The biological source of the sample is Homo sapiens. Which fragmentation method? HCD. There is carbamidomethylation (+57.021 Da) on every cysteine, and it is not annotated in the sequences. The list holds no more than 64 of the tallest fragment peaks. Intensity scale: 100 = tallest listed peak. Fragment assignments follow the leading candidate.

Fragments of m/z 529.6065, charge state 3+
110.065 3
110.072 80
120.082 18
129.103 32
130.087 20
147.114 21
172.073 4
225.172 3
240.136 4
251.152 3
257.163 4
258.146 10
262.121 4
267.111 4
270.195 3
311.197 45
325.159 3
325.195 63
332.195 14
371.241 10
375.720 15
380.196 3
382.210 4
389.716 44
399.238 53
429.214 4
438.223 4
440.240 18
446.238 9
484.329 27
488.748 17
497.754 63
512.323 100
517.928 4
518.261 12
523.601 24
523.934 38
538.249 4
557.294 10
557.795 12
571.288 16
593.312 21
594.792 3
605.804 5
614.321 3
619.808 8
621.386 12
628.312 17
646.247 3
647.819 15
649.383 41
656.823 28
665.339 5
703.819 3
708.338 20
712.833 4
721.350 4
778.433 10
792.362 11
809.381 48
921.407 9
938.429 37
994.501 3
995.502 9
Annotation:
ion	m/z
H immonium	110.072
F immonium	120.082
y1-H2O	129.103
y1-NH3	130.087
y1	147.114
NG internal	172.073
LH internal	251.152
y2-H2O	257.163
y2-NH3	258.146
FN internal	262.121
HE internal	267.111
b2	270.195
b5++	325.195
y3	332.195
a3	371.241
ELH internal	380.196
b3-NH3	382.210
b6++	389.716
b3	399.238
y4-NH3	429.214
b7++	440.240
y4	446.238
a4	484.329
b8-H2O++	488.748
b8++	497.754
b4	512.323
p-H2O+++	523.601
p-NH3+++	523.934
y9++	538.249
b9++	571.288
y5	593.312
y10++	594.792
a5	621.386
b10++	628.312
b11-H2O++	647.819
b5	649.383
b11++	656.823
y6	708.338
b6	778.433
y7-NH3	792.362
y7	809.381
y8-NH3	921.407
y8	938.429
b8	994.501
Best hit: RIELHETDFNGQK (confidence 0.99)
PTMs: none | Molecular formula: C68H107N21O23 | Mass error: +8.1 ppm | Intensity explained: 86% | Species: Homo sapiens | Observed mass: 1585.798 Da | Order not shown by the fragments: R1-I2